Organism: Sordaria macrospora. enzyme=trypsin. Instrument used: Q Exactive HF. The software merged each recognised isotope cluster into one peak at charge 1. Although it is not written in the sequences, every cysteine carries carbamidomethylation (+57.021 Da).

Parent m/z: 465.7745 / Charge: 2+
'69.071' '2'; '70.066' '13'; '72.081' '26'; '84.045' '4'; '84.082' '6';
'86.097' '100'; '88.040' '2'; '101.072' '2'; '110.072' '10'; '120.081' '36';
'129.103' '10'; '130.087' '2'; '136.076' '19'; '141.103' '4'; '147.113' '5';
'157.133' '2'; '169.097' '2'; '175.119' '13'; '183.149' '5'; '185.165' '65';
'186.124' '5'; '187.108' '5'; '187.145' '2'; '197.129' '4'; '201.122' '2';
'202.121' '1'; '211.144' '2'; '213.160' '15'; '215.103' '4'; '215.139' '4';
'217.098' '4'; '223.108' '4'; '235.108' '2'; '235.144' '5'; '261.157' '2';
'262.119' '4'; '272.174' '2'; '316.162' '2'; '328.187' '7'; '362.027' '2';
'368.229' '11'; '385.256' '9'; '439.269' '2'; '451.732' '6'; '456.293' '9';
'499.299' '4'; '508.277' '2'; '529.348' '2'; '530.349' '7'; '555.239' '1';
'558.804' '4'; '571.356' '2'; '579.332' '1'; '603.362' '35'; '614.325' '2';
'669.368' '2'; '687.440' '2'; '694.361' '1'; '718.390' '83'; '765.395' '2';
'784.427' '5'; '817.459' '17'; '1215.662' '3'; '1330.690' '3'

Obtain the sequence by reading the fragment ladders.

From precursor m/z 465.7745 and charge 2+, the neutral mass comes to 929.534 Da.

y ladder (C-terminus first), start = water + proton (19.018):
y1 175.119: +156.101 = R
y3 385.256: +210.137 = a gap that fits L/I + P (order open)
y4 456.293: +71.037 = A
y5 603.362: +147.069 = F
y6 718.390: +115.028 = D
y7 817.459: +99.069 = V
From the last y ion up to MH+: 113.08 = L/I

Beginning at a proton (1.007), read the b ions from the N-terminus:
b2 213.160: +212.153 = a gap that fits L/I + V (order open)
b3 328.187: +115.027 = D

Combined: LVDFA[210.137]R. These steps give only the mass of each gap. Mass does not tell L from I, so L stands for either.

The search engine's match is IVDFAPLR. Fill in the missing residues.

The gap of 210.137 is PL, calculated 210.137.
Peptide mass: 929.533 Da (calculated).

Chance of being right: 0.99
Explained peaks: 175.119 -> y1, 385.256 -> y3, 456.293 -> y4, 603.362 -> y5, 718.390 -> y6, 817.459 -> y7, 213.160 -> b2, 328.187 -> b3, 368.229 -> y3-NH3, 439.269 -> y4-NH3, 185.165 -> a2, 141.103 -> int. AP-CO, 169.097 -> int. AP, 183.149 -> int. PL-CO, 187.108 -> int. VD-CO, 211.144 -> int. PL, 215.103 -> int. VD, 70.066 -> Imm-P, 72.081 -> Imm-V, 86.097 -> Imm-L/I, 88.040 -> Imm-D, 120.081 -> Imm-F